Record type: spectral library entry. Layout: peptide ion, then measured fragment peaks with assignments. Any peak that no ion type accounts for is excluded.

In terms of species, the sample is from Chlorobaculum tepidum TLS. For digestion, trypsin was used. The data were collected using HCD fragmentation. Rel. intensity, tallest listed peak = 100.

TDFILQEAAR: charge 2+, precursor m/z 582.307
189.087 10 a2
199.071 2 b2-H2O
217.081 37 b2
230.114 2 int. QE-CO
233.164 17 int. FI-CO
235.107 2 int. DF-CO
242.149 5 int. LQ
246.156 4 y2
258.108 2 int. QE
261.160 6 int. FI
263.103 4 int. DF
317.193 11 y3
336.155 2 a3
346.139 3 b3-H2O
364.150 36 b3
446.236 13 y4
449.238 3 a4
477.234 6 b4
556.284 4 y5-H2O
557.266 4 y5-NH3
574.294 42 y5
670.351 2 y6-NH3
687.378 100 y6
783.442 2 y7-NH3
800.462 39 y7
947.530 27 y8
1062.558 5 y9
ID confidence: almost certain, 99%

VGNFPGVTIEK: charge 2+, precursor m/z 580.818
215.139 4 int. TI
243.145 3 a3
254.150 10 int. PGV
258.145 4 y2-H2O
271.140 43 b3
276.155 4 y2
319.140 3 int. GNF
355.198 10 int. PGVT
372.219 8 y7^2
389.241 5 y3
390.213 14 a4
418.208 6 b4
468.282 5 int. PGVTI
490.286 13 y4
597.324 9 int. PGVTIE
646.377 14 y6
725.420 5 y7-H2O
743.429 100 y7
890.500 13 y8
1004.537 4 y9
1044.534 7 y10-NH3
1061.562 16 y10
ID confidence: almost certain, 99%

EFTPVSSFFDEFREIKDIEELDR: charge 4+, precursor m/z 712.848
197.128 27 int. PV
199.107 7 int. TP
249.123 59 a2
259.107 17 b2-H2O
277.118 21 b2
284.160 9 int. PVS
360.155 17 b3-H2O
403.229 10 y3
532.273 15 y4
565.805 6 y9^2
618.557 14 y20^4
618.808 10 y20^4 13C
661.315 19 b6
701.012 8 y16^3
730.024 12 b18^3
759.034 40 y18^3
774.398 28 y6
781.914 13 y12^2
782.412 14 y12^2 13C
792.056 10 y19^3
824.407 15 y20^3
846.433 15 y13^2
846.935 18 y13^2 13C
889.424 26 y7
903.946 26 y14^2
968.976 6 y15-NH3^2
977.481 37 y15^2
1017.517 10 y8
1051.014 23 y16^2
1094.532 23 b18^2
1129.039 6 y18-H2O^2
1129.537 13 y18-NH3^2
1138.047 100 y18^2
1187.581 30 y19^2
ID confidence: almost certain, 99%

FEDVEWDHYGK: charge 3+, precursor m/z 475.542
187.107 100 y2-NH3
204.134 24 y2
215.102 18 int. DV
227.066 14 int. ED-H2O
245.076 24 int. ED
249.123 65 a2
253.093 14 int. DH
273.136 6 int. HY-CO
277.118 17 b2
301.129 19 int. HY
326.136 6 int. EDV-H2O
344.146 9 int. EDV
367.198 38 y3
392.145 13 b3
416.156 8 int. DHY
439.172 16 int. WDH
458.700 13 y7-H2O^2
467.707 11 y7^2
473.180 8 int. DHYG
504.257 30 y4
517.239 5 y8^2
568.217 10 int. EWDH
601.272 7 y5-H2O
619.282 18 y5
805.362 37 y6
916.393 22 y7-H2O
934.406 39 y7
ID confidence: almost certain, 99%

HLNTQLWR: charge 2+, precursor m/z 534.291
223.155 59 a2
251.150 43 b2
344.173 4 y2-NH3
347.182 8 b3-H2O
361.198 4 y2
457.241 4 int. LNTQ
474.281 4 y3
525.285 5 precursor-H2O^2
594.299 5 b5
602.341 6 y4
703.388 12 y5
799.421 3 y6-H2O
800.405 7 y6-NH3
817.431 100 y6
930.514 70 y7
ID confidence: almost certain, 99%